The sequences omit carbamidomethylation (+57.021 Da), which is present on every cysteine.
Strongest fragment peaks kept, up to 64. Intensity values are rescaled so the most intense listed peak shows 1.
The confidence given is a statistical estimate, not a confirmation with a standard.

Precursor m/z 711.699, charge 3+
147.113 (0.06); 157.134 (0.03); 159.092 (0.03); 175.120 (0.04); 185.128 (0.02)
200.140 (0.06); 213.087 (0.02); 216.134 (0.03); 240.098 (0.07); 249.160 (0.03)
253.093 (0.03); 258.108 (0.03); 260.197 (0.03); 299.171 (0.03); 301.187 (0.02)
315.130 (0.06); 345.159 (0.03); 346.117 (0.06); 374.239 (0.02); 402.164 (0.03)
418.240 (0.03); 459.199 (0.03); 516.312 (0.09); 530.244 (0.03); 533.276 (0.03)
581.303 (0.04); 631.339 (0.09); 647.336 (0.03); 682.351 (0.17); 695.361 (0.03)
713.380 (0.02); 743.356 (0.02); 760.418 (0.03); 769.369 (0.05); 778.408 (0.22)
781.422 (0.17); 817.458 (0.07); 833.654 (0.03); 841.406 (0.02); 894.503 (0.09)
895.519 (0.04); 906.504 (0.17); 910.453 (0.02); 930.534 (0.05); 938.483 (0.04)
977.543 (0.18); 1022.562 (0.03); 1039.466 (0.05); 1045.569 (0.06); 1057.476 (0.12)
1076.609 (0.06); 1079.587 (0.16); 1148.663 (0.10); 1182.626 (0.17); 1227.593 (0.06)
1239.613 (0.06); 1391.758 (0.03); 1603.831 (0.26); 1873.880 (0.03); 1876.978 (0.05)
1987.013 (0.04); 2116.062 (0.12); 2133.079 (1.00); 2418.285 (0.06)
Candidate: (ac)-SQGSKPDVSEVAKFDAANLK - 99%
Mods: acetylation on the N-terminus
Elemental formula: C92H149N25O33
Monoisotopic mass: 2132.0750 Da
Intensity explained: 55%
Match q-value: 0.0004
Protein: Thypedin (NEMVEDRAFT_v1g238389, A7RHW3)
Residues: 2-21
Species: Nematostella vectensis
Precursor neutral mass: 2132.075 Da
Residues whose order the peaks leave open: S1-Q2, P6-D7, S9-E10
Ion assignments:
* 147.113 = y1
* 240.098 = b2-H2O
* 258.108 = b2
* 260.197 = y2
* 299.171 = int(ANL)
* 315.130 = b3
* 374.239 = y3
* 402.164 = b4
* 516.312 = y5
* 631.339 = y6
* 743.356 = b14-NH3++
* 778.408 = y7
* 841.406 = b8
* 906.504 = y8
* 938.483 = y18++
* 977.543 = y9
* 1039.466 = b10-H2O
* 1057.476 = b10
* 1076.609 = y10
* 1227.593 = b12
* 1391.758 = y13
* 1603.831 = y15
* 1873.880 = b18
* 2133.079 = p

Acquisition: The sample originates from Nematostella vectensis. Proteins were proteolysed with trypsin. Instrument | Q Exactive. Fragment peaks have been charge-reduced to 1+ wherever their charge could be determined.